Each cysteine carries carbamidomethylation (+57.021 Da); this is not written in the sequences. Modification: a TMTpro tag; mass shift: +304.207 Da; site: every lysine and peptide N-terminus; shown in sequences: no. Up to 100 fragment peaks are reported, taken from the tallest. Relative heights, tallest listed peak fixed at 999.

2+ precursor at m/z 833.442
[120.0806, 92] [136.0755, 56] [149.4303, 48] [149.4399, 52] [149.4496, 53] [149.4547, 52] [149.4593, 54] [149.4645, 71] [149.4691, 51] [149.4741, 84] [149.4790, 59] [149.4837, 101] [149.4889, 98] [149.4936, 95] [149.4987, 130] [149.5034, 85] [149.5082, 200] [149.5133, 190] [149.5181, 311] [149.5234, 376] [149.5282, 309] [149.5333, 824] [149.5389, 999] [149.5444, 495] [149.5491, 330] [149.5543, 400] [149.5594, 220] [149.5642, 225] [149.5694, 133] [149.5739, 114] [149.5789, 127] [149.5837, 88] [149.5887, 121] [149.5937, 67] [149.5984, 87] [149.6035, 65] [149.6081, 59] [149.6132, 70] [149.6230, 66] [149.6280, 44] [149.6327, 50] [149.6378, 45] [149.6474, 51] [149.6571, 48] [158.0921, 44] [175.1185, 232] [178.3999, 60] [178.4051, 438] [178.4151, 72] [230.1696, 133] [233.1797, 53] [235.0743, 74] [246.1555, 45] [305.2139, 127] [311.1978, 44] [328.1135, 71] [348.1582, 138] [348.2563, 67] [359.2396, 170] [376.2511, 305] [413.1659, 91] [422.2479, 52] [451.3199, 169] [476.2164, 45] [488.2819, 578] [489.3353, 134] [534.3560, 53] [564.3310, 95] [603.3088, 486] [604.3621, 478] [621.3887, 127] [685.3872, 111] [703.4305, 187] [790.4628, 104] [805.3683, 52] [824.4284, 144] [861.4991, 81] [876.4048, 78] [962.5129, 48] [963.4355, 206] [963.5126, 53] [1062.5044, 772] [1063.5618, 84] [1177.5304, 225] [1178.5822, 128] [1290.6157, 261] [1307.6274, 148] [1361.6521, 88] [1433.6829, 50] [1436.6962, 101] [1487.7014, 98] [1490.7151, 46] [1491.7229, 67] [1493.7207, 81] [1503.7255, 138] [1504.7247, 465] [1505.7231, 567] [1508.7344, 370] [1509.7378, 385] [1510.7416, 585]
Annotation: [(158.0921, "y1-NH3"), (175.1185, "y1"), (246.1555, "y2"), (305.2139, "tag ion"), (348.2563, "a1"), (359.2396, "y3"), (376.2511, "b1"), (488.2819, "y4"), (489.3353, "b2"), (603.3088, "y5"), (604.3621, "b3"), (703.4305, "b4"), (790.4628, "b5"), (805.3683, "y7"), (824.4284, "parent-H2O²⁺"), (861.4991, "b6"), (876.4048, "y8"), (963.4355, "y9"), (1062.5044, "y10"), (1063.5618, "b8"), (1177.5304, "y11"), (1178.5822, "b9"), (1290.6157, "y12"), (1307.6274, "b10")]
Putative IDs:
1. ALDVSASDDEIAR [0.90]
Monoisotopic mass: 1664.8542 Da
Share of listed intensity explained: 30%
Backbone bonds with an ion: 11 of 12
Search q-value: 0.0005
Protein match: Acylamino-acid-releasing enzyme (APEH, P13798)
Position in protein: 181-193
Protein's organism: Homo sapiens
Precursor neutral mass: 1664.869 Da
Residues whose order the peaks leave open: S7-D8

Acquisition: organism=Homo sapiens. Protease for the digest: trypsin. MS/MS on Orbitrap Fusion Lumos, fragmentation by HCD.